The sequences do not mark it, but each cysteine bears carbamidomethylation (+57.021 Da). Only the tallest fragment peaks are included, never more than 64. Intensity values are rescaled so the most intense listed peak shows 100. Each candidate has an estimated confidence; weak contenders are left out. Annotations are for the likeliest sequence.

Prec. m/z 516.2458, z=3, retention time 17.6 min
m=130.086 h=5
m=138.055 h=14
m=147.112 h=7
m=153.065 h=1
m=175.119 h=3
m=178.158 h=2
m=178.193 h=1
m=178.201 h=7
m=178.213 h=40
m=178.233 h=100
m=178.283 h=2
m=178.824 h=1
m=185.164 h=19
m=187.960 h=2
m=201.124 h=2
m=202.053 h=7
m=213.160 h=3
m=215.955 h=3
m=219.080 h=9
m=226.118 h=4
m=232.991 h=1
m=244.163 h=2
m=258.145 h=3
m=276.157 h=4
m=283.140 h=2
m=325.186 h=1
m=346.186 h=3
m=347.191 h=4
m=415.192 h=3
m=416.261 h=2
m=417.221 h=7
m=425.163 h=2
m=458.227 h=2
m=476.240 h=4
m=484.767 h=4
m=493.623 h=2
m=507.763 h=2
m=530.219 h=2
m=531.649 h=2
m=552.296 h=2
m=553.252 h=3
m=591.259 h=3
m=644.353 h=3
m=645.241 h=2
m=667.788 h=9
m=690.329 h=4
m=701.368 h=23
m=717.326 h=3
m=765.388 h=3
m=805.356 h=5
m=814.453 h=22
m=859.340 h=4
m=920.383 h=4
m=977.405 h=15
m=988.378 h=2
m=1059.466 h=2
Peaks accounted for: 147.112: y1+, 276.157: y2+, 347.191: y3+, 476.240: y4+, 591.259: y5+, 690.329: y6+, 805.356: y7+, 920.383: y8+, 977.405: y9+, 553.252: y10++, 667.788: y13++, 717.326: y14++, 213.160: b2+, 130.086: y1-NH3+, 258.145: y2-H2O+, 458.227: y4-H2O+, 185.164: a2+
ID: LVGGDKGDDVDEAEK, probability 99%
Calculated monoisotopic mass: 1545.7158 Da | Precursor error: -0.2 ppm | Intensity explained: 25% | Bond coverage: 12 of 14 | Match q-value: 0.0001 | Measured neutral mass: 1545.716 Da | Order not fixed by the main ion series: G3-D5
Likely interfering peptide: AM[Oxidation]IGQVAGGGR [z=2] - 175.119: y1+, 219.080: b2+, 346.186: y4+, 417.221: y5+, 701.368: y8+, 814.453: y9+

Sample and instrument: organism=Arabidopsis thaliana. Conditions of this sample: strain: Col-0; method: IP-MS, 140 min gradient, Orbitrap. The peptides result from digestion with trypsin. Fragmented by HCD.